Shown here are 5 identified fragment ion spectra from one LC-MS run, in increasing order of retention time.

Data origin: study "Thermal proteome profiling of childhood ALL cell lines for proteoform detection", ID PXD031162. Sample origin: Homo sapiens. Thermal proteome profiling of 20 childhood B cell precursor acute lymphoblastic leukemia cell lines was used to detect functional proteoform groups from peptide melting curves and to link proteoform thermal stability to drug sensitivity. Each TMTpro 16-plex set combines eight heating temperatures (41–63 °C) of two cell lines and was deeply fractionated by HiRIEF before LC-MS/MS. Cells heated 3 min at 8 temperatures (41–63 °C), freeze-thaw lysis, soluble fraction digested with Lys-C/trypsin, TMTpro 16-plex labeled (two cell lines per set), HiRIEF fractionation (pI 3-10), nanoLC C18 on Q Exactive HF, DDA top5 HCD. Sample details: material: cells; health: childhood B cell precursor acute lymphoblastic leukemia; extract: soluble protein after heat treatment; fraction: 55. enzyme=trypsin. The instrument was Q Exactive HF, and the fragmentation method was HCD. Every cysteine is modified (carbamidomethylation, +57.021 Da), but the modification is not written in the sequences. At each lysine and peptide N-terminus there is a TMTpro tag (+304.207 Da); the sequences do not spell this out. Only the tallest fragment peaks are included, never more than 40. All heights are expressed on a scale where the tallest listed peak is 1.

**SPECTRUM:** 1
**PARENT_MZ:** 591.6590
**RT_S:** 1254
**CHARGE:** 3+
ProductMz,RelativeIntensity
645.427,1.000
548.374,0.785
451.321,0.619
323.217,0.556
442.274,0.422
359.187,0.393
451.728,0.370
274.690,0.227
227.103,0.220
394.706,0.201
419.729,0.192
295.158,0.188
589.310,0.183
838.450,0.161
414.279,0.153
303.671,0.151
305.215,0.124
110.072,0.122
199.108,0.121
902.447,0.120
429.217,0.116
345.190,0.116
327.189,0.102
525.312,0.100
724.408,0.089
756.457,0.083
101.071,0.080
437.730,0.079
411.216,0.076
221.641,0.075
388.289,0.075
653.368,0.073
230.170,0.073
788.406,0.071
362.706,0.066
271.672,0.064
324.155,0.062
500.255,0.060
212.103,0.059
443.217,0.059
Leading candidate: HM(ox)QANPEPPK
Probability: 99%
Formula: C65[13C]14H127N17[15N]4O22S; Theoretical neutral mass: 1771.9536 Da; Bond coverage: 9 of 9; Precursor neutral mass: 1771.955 Da
Matched peaks: 451.321 y1, 548.374 y2, 274.690 y2²⁺, 645.427 y3, 323.217 y3²⁺, 442.274 b1, 221.641 b1²⁺, 589.310 b2, 295.158 b2²⁺, 359.187 b3²⁺, 788.406 b4, 394.706 b4²⁺, 902.447 b5, 451.728 b5²⁺, 500.255 b6²⁺, 756.457 y4-H2O, 525.312 b2-CH4SO, 653.368 b3-CH4SO, 724.408 b4-CH4SO, 838.450 b5-CH4SO, 443.217 b5-NH3²⁺, 414.279 a1, 199.108 int(PE-CO), 212.103 int(NP), 227.103 int(PE), 324.155 int(PEP), 101.071 imm Q, 110.072 imm H, 305.215 whole tag

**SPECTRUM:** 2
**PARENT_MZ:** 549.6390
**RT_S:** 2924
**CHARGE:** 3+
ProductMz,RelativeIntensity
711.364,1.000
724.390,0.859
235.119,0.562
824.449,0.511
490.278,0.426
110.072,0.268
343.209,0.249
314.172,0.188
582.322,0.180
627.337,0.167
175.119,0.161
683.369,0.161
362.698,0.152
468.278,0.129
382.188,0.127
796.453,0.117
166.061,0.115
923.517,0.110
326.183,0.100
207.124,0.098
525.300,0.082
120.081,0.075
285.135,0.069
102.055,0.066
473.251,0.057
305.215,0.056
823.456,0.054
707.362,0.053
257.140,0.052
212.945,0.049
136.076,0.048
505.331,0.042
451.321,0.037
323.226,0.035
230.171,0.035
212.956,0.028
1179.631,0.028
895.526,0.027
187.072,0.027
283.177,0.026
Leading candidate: YGGELVPHFPAR
Probability: 99%
Formula: C71[13C]7H116N18[15N]2O19; Theoretical neutral mass: 1645.8901 Da; Bond coverage: 10 of 11; Precursor neutral mass: 1645.895 Da
Matched peaks: 175.119 y1, 343.209 y3, 490.278 y4, 627.337 y5, 314.172 y5²⁺, 724.390 y6, 362.698 y6²⁺, 823.456 y7, 1179.631 y11, 468.278 b1, 525.300 b2, 582.322 b3, 711.364 b4, 824.449 b5, 923.517 b6, 326.183 y3-NH3, 473.251 y4-NH3, 707.362 y6-NH3, 683.369 a4, 796.453 a5, 895.526 a6, 187.072 int(GE), 207.124 int(PH-CO), 235.119 int(PH), 257.140 int(HF-CO), 285.135 int(HF), 382.188 int(PHF), 102.055 imm E, 110.072 imm H, 120.081 imm F, 136.076 imm Y, 305.215 whole tag

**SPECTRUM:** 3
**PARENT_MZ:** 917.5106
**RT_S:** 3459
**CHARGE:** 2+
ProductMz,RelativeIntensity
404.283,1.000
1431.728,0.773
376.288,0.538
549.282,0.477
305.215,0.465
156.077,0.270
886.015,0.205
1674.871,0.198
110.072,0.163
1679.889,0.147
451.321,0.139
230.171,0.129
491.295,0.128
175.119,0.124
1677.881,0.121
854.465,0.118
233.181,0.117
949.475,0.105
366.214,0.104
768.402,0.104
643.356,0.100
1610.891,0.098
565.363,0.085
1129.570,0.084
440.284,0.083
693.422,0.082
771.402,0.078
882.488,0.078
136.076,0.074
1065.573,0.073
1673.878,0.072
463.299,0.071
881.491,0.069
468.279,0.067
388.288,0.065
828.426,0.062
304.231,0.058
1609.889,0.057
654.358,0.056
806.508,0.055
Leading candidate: WYNLM(ox)IQNK
Probability: 90%
Formula: C72[13C]14H134N16[15N]4O21S; Theoretical neutral mass: 1833.0104 Da; Bond coverage: 8 of 8; Precursor neutral mass: 1833.007 Da
Matched peaks: 451.321 y1, 565.363 y2, 693.422 y3, 806.508 y4, 491.295 b1, 654.358 b2, 768.402 b3, 881.491 b4, 463.299 a1, 136.076 imm Y, 305.215 whole tag

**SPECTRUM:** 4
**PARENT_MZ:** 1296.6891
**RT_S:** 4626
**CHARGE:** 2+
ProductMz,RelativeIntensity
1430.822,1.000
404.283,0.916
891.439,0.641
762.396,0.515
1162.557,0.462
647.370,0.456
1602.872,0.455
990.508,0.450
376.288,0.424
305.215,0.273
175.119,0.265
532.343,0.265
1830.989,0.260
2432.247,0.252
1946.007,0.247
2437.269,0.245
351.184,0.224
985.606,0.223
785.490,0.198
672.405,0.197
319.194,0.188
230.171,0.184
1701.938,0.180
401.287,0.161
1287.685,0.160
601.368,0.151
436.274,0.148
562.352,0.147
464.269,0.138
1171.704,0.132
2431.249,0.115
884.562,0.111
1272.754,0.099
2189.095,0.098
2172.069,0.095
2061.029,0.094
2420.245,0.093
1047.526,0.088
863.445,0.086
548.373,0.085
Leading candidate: VQDDEVGDGTTSVTVLAAELLR
Probability: 99%
Formula: C104[13C]7H187N27[15N]2O41; Theoretical neutral mass: 2591.3615 Da; Bond coverage: 17 of 21; Precursor neutral mass: 2591.364 Da
Matched peaks: 175.119 y1, 401.287 y3, 601.368 y5, 672.405 y6, 785.490 y7, 884.562 y8, 985.606 y9, 1171.704 y11, 1272.754 y12, 1430.822 y14, 1602.872 y16, 1701.938 y17, 1830.989 y18, 1946.007 y19, 2061.029 y20, 2189.095 y21, 404.283 b1, 532.343 b2, 647.370 b3, 762.396 b4, 891.439 b5, 990.508 b6, 1047.526 b7, 1162.557 b8, 2172.069 y21-NH3, 376.288 a1, 863.445 a5, 1287.685 parent-H2O²⁺, 305.215 whole tag

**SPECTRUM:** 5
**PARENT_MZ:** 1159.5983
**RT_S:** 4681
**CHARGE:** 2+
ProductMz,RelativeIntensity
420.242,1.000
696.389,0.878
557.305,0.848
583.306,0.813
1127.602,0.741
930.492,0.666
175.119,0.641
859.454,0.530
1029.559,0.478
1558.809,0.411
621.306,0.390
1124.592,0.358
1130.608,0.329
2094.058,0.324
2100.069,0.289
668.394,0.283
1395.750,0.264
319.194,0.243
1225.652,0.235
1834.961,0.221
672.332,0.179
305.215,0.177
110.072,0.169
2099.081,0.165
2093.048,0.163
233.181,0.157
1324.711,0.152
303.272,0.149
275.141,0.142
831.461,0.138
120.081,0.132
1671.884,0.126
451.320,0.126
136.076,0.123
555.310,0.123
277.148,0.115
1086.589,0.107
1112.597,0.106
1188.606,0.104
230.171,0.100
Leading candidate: DYIYAVTPLLEDALM(ox)DR
Probability: 99%
Formula: C98[13C]7H165N21[15N]2O33S; Theoretical neutral mass: 2317.1836 Da; Bond coverage: 9 of 16; Precursor neutral mass: 2317.182 Da
Matched peaks: 175.119 y1, 621.306 y5, 1188.606 y10, 420.242 b1, 583.306 b2, 696.389 b3, 859.454 b4, 930.492 b5, 1029.559 b6, 1130.608 b7, 557.305 y5-CH4SO, 672.332 y6-CH4SO, 1124.592 y10-CH4SO, 1225.652 y11-CH4SO, 1324.711 y12-CH4SO, 1395.750 y13-CH4SO, 1558.809 y14-CH4SO, 1834.961 y16-CH4SO, 1112.597 b7-H2O, 555.310 a2, 668.394 a3, 831.461 a4, 1127.602 parent-CH4SO²⁺, 136.076 imm Y, 305.215 whole tag